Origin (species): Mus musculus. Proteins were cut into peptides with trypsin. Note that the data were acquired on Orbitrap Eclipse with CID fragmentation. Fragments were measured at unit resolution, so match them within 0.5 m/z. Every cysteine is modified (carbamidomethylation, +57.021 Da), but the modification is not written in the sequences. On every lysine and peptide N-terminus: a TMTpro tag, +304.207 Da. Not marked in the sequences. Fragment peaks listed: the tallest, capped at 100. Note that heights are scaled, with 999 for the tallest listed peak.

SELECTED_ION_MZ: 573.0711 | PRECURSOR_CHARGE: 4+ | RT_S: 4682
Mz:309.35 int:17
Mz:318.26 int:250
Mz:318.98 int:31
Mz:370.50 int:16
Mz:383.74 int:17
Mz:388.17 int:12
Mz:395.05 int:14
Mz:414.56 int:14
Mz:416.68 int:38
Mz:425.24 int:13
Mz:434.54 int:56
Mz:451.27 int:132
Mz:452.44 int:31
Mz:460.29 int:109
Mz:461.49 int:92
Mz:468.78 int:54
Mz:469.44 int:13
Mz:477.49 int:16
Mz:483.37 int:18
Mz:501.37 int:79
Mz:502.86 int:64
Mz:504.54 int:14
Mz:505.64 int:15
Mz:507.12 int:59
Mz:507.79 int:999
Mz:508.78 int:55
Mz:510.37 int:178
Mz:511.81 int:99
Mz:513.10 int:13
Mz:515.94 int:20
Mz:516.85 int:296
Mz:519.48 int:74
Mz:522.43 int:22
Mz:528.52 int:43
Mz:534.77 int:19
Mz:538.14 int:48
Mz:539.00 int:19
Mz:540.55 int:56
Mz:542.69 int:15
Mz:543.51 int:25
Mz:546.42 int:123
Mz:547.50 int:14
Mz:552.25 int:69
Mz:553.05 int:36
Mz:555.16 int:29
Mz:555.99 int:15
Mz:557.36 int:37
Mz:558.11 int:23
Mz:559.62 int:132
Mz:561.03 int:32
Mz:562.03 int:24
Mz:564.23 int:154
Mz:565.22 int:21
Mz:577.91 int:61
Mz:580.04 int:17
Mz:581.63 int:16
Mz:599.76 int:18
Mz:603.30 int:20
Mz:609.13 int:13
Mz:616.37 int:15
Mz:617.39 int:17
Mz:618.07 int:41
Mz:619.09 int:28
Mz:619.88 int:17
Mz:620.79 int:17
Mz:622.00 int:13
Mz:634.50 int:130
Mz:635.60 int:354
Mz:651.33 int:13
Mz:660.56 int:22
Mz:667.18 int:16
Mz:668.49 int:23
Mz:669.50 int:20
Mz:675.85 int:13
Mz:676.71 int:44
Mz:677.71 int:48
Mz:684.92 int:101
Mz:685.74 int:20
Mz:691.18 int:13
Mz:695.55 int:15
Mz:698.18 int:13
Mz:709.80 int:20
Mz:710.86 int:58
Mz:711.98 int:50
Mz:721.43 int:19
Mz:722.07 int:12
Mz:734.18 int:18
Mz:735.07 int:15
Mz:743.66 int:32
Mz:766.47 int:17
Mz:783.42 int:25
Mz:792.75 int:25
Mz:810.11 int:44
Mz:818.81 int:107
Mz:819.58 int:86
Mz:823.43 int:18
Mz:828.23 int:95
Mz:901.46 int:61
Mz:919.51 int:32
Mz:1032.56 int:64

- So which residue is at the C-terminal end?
  Lysine, K.

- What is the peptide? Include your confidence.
  STAAMTSTVLTNTAPSK
Confidence in the match: confident
Lower-ranked matches: nothing close

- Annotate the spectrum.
  318.26,y3(2+) or b4(2+)
451.27,y1
452.44,y1 iso1
511.81,y7(2+)
546.42,b3-18
547.50,b3-18 iso1
559.62,y8-18(2+)
564.23,b3
565.22,b3 iso1
618.07,y9(2+)
634.50,b10(2+)
635.60,y3
668.49,y10(2+)
684.92,b11(2+)
828.23,y13(2+) or b14(2+)

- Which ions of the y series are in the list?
  y1, y3, y7, y9 and y10.

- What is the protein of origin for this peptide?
  Mitochondrial antiviral-signaling protein (Mavs, Q8VCF0), residues 309 to 325.